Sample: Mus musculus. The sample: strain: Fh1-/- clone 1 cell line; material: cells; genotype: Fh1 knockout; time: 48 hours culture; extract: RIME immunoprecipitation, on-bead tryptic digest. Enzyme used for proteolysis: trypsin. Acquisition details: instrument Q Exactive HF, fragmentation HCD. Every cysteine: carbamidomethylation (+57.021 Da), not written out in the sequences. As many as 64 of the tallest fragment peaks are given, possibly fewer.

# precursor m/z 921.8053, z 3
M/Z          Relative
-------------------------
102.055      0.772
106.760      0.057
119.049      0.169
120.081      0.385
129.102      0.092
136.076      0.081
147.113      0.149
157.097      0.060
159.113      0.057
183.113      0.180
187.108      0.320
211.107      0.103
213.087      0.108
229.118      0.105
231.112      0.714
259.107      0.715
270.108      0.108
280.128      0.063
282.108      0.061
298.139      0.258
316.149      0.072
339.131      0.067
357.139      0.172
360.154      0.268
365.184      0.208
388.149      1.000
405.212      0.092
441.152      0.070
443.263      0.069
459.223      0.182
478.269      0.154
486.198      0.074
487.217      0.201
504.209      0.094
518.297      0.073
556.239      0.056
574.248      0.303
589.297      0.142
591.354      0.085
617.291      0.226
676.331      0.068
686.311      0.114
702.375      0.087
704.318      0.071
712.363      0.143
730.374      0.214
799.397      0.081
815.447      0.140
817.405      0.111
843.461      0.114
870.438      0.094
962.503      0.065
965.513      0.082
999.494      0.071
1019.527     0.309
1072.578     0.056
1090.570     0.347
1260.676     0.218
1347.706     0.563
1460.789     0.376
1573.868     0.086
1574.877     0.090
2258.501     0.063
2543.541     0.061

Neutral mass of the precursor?
2762.394 Da; that is (m/z − 1.00728) times 3.

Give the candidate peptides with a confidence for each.
[-17.0265]-QFEVSPDGSFLLISGIAGFSHLLSMK
Est. probability: 99%

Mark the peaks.
102.055 immonium E, 120.081 immonium F, 129.102 y1-18, 147.113 y1, 159.113 VS-28 internal, 187.108 VS internal, 211.107 EV-18 internal, 213.087 PD internal, 229.118 EV internal, 231.112 a2, 259.107 b2, 270.108 PDG internal, 298.139 EVS-18 internal, 316.149 EVS internal, 357.139 SPDG internal, 360.154 a3, 365.184 y3, 388.149 b3, 405.212 GSFL internal, 459.223 a4, 478.269 y4, 487.217 b4, 504.209 PDGSF internal, 556.239 b5-18, 574.248 b5, 591.354 y5, 617.291 PDGSFL internal, 815.447 y7, 962.503 y8, 1019.527 y9, 1090.570 y10, 1260.676 y12, 1347.706 y13, 1460.789 y14, 1573.868 y15, 1574.877 y15+i

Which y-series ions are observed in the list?
y1, y3, y4, y5, y7, y8, y9, y10, y12, y13, y14 and y15.

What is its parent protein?
U3 small nucleolar RNA-associated protein 18 homolog (Utp18, Q5SSI6), residues 342 to 367.